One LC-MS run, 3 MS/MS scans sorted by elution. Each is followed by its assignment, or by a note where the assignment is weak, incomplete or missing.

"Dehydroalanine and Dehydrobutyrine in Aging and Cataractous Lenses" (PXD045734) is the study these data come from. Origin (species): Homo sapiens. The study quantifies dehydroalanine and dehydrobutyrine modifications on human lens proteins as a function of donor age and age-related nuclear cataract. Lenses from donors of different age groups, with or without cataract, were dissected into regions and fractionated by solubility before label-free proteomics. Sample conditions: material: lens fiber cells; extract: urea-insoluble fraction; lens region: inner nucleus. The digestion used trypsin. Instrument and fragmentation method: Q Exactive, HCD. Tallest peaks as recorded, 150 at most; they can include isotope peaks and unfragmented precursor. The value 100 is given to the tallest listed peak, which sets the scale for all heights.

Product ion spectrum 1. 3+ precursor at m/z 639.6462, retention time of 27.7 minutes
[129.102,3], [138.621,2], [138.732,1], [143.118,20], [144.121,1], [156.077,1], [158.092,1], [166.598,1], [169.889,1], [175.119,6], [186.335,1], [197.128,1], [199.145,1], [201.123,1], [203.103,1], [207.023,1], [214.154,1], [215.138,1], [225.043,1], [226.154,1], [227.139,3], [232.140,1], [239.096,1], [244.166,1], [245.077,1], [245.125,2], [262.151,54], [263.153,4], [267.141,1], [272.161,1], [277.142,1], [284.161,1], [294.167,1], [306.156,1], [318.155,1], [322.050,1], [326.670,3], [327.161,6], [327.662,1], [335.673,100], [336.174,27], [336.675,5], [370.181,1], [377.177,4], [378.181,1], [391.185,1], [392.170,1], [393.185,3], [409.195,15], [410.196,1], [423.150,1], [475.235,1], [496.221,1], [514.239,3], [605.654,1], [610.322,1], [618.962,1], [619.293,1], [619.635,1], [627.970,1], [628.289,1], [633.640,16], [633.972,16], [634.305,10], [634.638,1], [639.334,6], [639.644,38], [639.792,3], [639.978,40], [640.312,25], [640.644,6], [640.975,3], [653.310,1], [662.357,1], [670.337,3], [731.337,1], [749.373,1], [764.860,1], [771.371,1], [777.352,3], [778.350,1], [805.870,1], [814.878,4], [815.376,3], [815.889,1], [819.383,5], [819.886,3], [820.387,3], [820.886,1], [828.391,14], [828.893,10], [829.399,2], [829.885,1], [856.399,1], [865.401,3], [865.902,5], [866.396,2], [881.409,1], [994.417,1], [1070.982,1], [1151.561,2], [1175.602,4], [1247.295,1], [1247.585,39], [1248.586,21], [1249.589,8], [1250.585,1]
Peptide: none found

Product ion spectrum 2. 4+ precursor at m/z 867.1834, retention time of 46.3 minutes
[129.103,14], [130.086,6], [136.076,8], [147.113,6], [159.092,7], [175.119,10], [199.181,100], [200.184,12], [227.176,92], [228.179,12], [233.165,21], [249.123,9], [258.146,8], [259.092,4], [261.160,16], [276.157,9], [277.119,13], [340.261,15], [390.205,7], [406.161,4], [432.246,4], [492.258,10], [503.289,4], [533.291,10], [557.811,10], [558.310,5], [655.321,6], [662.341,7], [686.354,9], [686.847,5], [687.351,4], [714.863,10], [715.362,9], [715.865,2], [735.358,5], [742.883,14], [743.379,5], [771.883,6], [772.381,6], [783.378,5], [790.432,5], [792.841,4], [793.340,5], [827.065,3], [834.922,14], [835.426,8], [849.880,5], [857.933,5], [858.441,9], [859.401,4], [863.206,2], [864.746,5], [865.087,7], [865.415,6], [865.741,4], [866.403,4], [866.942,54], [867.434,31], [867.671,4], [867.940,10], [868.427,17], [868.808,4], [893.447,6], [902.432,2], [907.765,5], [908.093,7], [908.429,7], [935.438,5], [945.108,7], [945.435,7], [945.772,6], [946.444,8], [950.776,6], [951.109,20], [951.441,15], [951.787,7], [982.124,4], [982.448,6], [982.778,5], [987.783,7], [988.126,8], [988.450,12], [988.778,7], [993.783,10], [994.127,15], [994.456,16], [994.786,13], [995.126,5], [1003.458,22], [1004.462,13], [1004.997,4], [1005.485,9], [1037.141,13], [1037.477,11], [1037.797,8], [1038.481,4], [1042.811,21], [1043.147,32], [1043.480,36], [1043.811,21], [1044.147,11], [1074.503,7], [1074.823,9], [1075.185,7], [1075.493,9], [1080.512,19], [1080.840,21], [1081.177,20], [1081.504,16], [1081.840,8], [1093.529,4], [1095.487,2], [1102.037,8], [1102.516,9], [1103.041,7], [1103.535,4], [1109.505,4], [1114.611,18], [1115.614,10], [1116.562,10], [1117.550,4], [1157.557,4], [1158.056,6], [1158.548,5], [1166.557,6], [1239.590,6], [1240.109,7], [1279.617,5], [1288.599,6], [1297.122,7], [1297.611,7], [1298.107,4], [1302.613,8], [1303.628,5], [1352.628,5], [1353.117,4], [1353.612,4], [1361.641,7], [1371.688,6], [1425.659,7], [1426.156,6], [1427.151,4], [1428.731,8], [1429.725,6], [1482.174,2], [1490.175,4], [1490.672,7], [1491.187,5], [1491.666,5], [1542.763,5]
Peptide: IIIFEQENFQGHSHELNGPC(+57.02)PNLKETGVEK selected as M+1 (prob. 0.40); alternatively IIIFEQENFQ(+0.98)GHSHELNGPC(+57.02)PNLKETGVEK (prob. 0.35); alternatively IIIFEQEN(+0.98)FQGHSHELNGPC(+57.02)PNLKETGVEK (prob. 0.05); alternatively IIIFEQENFQGHSHELN(+0.98)GPC(+57.02)PNLKETGVEK (prob. 0.05)
Protein match: Beta-crystallin B2 (CRYBB2, P43320)
Residues: 19-48
Species: Homo sapiens
What each peak is (best match): [(147.113, "y1"), (276.157, "y2"), (432.246, "y4"), (533.291, "y5"), (662.341, "y6"), (790.432, "y7"), (1114.611, "y10"), (557.811, "y10^2"), (1371.688, "y12"), (686.354, "y12^2"), (1428.731, "y13"), (714.863, "y13^2"), (1542.763, "y14"), (771.883, "y14^2"), (1004.997, "y18^2"), (1102.037, "y20^2"), (1239.590, "y22^2"), (864.746, "y23^3"), (907.765, "y24^3"), (227.176, "b2"), (340.261, "b3"), (772.381, "b13^2"), (129.103, "y1-H2O"), (130.086, "y1-NH3"), (258.146, "y2-H2O"), (1093.529, "y20-NH3^2"), (1157.557, "y21-NH3^2"), (1352.628, "y24-NH3^2"), (1116.562, "b9-H2O"), (1117.550, "b9-NH3"), (199.181, "a2"), (233.165, "int. IF-CO"), (249.123, "int. FE-CO"), (261.160, "int. IF"), (277.119, "int. FE"), (390.205, "int. IFE"), (503.289, "int. IIFE"), (200.184, "a2+i"), (228.179, "b2+i"), (558.310, "y10^2+i"), (715.362, "y13^2+i"), (715.865, "y13^2+2i"), (865.087, "y23^3+i"), (865.415, "y23^3+2i"), (908.093, "y24^3+i"), (908.429, "y24^3+2i"), (1115.614, "y10+i"), (1158.056, "y21-NH3^2+i"), (1158.548, "y21-NH3^2+2i"), (1429.725, "y13+i")]

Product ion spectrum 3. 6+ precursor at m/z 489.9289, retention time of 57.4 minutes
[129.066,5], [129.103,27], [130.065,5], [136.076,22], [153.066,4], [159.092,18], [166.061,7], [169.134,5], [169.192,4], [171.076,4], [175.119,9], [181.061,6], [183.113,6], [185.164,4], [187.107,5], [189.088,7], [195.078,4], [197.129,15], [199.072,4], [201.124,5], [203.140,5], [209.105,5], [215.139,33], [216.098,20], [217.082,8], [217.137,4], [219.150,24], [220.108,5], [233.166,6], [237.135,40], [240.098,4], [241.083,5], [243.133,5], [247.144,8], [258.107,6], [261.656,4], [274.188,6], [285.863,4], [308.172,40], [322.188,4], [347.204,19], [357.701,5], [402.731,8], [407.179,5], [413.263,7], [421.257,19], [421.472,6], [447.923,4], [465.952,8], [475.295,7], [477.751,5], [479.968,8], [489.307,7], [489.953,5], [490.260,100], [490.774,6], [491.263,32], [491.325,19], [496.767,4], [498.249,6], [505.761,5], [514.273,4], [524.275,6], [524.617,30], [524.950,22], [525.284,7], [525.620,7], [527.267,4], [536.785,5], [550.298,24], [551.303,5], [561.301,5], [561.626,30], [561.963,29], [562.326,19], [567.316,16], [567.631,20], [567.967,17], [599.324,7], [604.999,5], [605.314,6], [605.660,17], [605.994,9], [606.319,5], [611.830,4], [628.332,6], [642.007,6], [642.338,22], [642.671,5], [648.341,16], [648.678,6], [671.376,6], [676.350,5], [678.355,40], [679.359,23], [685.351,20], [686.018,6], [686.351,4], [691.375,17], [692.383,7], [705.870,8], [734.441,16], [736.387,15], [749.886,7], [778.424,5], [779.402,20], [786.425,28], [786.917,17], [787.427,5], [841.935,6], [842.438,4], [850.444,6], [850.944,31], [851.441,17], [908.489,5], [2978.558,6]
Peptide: VHALEQVSQELETQ(+0.98)LRMHLESKATR (prob. 0.70); alternatively VHALEQVSQELETQLRMHLESKATR selected as M+1 (prob. 0.20)
Protein match: Phakinin (BFSP2, Q13515)
Residues: 122-146
Species: Homo sapiens
What each peak is (best match): [(175.119, "y1"), (347.204, "y3"), (475.295, "y4"), (562.326, "y5"), (691.375, "y6"), (402.731, "y7^2"), (536.785, "y9^2"), (671.376, "y11^2"), (447.923, "y11^3"), (786.425, "y13^2"), (524.617, "y13^3"), (850.944, "y14^2"), (567.631, "y14^3"), (648.341, "y16^3"), (237.135, "b2"), (308.172, "b3"), (421.257, "b4"), (550.298, "b5"), (678.355, "b6"), (496.767, "b9^2"), (841.935, "y14-H2O^2"), (322.188, "int. HAL"), (524.950, "y13^3+i"), (525.284, "y13^3+2i"), (525.620, "y13^3+3i"), (551.303, "b5+i"), (567.967, "y14^3+i"), (648.678, "y16^3+i"), (679.359, "b6+i"), (692.383, "y6+i"), (842.438, "y14-H2O^2+i"), (851.441, "y14^2+i")]